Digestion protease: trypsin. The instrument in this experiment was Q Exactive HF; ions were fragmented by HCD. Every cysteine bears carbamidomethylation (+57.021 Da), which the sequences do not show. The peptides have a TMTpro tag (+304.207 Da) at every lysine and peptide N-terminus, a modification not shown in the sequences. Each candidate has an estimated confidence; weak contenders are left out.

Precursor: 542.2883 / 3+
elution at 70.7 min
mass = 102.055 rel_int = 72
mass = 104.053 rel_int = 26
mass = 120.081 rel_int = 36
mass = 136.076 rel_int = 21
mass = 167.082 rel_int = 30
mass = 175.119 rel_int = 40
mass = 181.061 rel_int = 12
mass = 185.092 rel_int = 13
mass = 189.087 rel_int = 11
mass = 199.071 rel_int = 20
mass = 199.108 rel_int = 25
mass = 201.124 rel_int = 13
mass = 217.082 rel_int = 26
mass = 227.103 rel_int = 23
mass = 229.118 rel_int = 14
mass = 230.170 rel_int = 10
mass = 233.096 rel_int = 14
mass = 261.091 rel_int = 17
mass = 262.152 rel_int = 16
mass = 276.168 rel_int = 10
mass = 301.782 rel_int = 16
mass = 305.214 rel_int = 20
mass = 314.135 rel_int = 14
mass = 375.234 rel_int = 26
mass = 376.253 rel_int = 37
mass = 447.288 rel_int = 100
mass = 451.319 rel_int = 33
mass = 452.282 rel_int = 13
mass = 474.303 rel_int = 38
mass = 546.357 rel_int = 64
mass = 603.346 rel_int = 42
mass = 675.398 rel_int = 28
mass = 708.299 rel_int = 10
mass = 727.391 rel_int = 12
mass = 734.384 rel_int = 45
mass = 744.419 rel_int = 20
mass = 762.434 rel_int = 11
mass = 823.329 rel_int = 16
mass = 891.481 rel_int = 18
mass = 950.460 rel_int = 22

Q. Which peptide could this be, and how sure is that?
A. AAVESEMEVLSR
Estimated confidence: confident

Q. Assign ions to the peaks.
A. 102.055 = immonium E, 104.053 = immonium M, 175.119 = y1, 189.087 = internal-ES-CO, 199.071 = internal-ES-H2O, 201.124 = internal-LS, 217.082 = internal-ES, 229.118 = internal-VE, 233.096 = internal-EM-CO, 261.091 = internal-EM, 262.152 = y2, 305.214 = tag ion, 375.234 = y3, 376.253 = b1, 447.288 = b2, 474.303 = y4, 546.357 = b3, 603.346 = y5, 675.398 = b4, 734.384 = y6, 744.419 = b5-H2O, 762.434 = b5, 891.481 = b6, 950.460 = y8

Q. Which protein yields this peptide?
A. SLH domain-containing protein (AN1_LOCUS23128, A0A654G3J9), residues 715 to 726; the same sequence is also encoded elsewhere (other genes: 5).

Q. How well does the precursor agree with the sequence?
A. Since the calculated m/z is 542.2894, the error works out to -2.0 ppm.

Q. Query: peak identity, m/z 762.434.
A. m/z 762.434 represents b5, namely the first 5 residues (AAVES), charge 1+.